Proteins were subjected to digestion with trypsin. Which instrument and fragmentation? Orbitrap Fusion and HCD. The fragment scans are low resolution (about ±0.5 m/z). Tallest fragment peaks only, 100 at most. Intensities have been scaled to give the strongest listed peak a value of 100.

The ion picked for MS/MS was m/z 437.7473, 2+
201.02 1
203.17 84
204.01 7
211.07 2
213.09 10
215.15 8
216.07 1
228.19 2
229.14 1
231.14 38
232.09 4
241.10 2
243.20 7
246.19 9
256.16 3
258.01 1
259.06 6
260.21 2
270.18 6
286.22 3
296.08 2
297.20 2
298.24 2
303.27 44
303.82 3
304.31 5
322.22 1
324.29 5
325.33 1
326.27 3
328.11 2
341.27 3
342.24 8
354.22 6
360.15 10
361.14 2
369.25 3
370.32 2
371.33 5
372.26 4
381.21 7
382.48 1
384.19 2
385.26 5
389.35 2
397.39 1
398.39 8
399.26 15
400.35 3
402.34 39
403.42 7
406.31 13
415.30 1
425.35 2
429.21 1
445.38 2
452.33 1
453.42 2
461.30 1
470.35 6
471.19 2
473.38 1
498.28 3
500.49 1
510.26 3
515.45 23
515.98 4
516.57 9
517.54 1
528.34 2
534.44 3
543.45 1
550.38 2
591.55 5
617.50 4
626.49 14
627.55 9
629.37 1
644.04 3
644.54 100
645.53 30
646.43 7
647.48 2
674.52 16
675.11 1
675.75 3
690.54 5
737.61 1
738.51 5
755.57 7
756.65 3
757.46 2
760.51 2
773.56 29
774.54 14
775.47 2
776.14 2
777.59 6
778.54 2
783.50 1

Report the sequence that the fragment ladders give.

Precursor at m/z 437.7473 and 2+, hence neutral mass 873.480 Da.

y ions in order from the C-terminus, measured from water plus a proton (19.018):
y2 246.19: +227.17 = possibly A + R, or K/Q + V, or L/I + N (order not shown)
y3 303.27: +57.08 = G
y4 402.34: +99.07 = V
y5 515.45: +113.11 = L/I
y6 644.54: +129.09 = E
y7 773.56: +129.02 = E
Gap between the last y ion and the whole peptide (MH+): 100.93 = T

b series, N-terminal end first, starting from the mass of a proton (1.007):
b2 231.14: +230.13 = possibly D + D, or E + T, or M + V (order not shown)
b3 360.15: +129.01 = E

These steps get as far as TEELVG[227.17], leaving the gaps open. L is written for L/I.

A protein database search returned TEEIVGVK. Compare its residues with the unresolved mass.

The gap of 227.17 is VK, calculated 227.163.
Its calculated mass is 873.481 Da, and the precursor gives 873.480.

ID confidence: 99%
Ion assignments:
| m/z | ion |
|---|---|
| 203.17 | a2 |
| 213.09 | b2-H2O |
| 228.19 | y2-H2O |
| 231.14 | b2 |
| 246.19 | y2 |
| 286.22 | y3-NH3 |
| 303.27 | y3 |
| 342.24 | b3-H2O |
| 360.15 | b3 |
| 361.14 | b3 M+1 |
| 402.34 | y4 |
| 403.42 | y4 M+1 |
| 515.45 | y5 |
| 626.49 | y6-H2O |
| 644.54 | y6 |
| 645.53 | y6 M+1 |
| 755.57 | y7-H2O |
| 756.65 | y7-H2O M+1 |
| 773.56 | y7 |
| 774.54 | y7 M+1 |